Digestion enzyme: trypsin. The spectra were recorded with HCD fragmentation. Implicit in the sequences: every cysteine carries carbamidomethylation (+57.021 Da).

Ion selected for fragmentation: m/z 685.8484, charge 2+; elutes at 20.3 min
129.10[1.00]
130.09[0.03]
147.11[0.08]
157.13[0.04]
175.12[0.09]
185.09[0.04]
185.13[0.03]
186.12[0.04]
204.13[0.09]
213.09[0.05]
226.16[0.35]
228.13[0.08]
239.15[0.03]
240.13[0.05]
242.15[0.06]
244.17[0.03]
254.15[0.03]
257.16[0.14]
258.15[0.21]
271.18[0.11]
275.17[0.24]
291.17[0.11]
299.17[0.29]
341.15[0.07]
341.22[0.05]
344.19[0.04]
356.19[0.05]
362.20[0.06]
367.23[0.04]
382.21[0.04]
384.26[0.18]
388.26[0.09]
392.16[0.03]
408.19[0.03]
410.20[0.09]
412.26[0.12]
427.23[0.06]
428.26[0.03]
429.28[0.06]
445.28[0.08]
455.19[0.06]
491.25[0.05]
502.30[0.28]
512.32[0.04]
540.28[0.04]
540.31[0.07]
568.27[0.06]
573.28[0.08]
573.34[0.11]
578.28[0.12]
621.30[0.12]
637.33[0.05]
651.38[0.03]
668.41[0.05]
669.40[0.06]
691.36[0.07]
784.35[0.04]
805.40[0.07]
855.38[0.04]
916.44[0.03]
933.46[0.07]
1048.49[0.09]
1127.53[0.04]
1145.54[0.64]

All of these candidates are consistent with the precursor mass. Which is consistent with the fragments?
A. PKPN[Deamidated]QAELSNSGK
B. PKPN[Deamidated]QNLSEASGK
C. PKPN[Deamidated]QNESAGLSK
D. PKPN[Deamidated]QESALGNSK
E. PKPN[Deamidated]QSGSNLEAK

B = PKPN[Deamidated]QNLSEASGK. Matched ions (b and y): 10 for A, 14 for B, 9 for C, 8 for D and 8 for E.

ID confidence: confident
What each peak is:
129.10	y1-H2O
130.09	y1-NH3
147.11	y1
186.12	y2-H2O
204.13	y2
226.16	b2
291.17	y3
341.15	internal-PN[Deamidated]Q
344.19	y4-H2O
356.19	internal-QNL
362.20	y4
455.19	internal-PN[Deamidated]QN
491.25	y5
568.27	internal-PN[Deamidated]QNL
573.28	y11(2+)
578.28	y6
637.33	y12(2+)
691.36	y7
805.40	y8
916.44	y9-NH3
933.46	y9
1048.49	y10
1127.53	y11-H2O
1145.54	y11